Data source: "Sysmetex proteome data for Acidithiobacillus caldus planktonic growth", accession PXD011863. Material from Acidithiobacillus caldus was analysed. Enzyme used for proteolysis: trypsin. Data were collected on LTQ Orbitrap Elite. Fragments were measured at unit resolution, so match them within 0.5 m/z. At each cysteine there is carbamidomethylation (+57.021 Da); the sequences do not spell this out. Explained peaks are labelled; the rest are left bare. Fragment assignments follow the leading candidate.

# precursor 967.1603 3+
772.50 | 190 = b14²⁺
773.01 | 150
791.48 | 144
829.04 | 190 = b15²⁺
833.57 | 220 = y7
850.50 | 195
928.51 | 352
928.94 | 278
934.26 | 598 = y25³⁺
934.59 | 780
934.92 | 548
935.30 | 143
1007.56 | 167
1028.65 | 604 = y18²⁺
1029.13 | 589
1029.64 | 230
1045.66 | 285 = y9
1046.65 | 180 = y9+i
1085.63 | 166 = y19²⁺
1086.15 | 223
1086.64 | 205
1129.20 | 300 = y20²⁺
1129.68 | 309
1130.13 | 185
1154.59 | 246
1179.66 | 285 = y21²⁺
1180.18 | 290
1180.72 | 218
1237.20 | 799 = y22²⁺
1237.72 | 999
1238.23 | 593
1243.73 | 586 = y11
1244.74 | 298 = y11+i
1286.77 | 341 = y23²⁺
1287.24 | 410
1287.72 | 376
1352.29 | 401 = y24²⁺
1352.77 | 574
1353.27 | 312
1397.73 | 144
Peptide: VPMVDTSNPFIARDIPTPDESMVVIR
Certainty: 90%
Error: -1.0 ppm
Intensity explained: 39%
Bonds covered: 12 of 25
Source protein: Phosphoribulokinase (BAE27_08340, A0A1E7YM60)
Position in protein: 208-233
Protein's organism: Acidithiobacillus caldus